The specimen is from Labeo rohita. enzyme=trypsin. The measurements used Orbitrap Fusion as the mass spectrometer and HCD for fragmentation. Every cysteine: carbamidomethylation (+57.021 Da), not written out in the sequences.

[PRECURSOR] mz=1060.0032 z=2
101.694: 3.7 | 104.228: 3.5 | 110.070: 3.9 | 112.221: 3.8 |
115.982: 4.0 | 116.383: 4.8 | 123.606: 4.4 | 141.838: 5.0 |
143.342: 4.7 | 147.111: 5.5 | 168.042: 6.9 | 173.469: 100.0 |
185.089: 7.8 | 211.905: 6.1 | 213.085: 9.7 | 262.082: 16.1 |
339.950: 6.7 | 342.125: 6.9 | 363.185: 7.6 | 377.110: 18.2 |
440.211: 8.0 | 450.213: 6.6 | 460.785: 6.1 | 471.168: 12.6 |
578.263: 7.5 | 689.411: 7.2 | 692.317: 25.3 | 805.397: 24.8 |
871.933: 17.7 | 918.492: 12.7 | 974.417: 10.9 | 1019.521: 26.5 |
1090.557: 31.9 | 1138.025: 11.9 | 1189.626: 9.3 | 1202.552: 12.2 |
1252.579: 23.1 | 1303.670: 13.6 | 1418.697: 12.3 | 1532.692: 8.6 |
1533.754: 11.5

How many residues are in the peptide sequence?
Residue count: 19.

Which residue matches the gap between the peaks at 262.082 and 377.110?
The match is aspartate (D): gap 115.028, residue mass 115.027.

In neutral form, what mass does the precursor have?
2117.992 Da = 2 × (m/z − 1.00728).

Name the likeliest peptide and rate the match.
NM[Oxidation]DPLNDNVATLLNQSTDK, probability 0.99

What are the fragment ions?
[(1090.56, "y10"), (1019.52, "y9"), (692.32, "y6"), (805.40, "y7"), (377.11, "b3"), (871.93, "y16++"), (262.08, "b2"), (1303.67, "y12"), (918.49, "y8"), (1418.70, "y13"), (213.09, "int. DP"), (1189.63, "y11"), (440.21, "int. DPLN"), (185.09, "int. DP-CO"), (363.19, "y3"), (578.26, "y5"), (450.21, "y4"), (147.11, "y1")]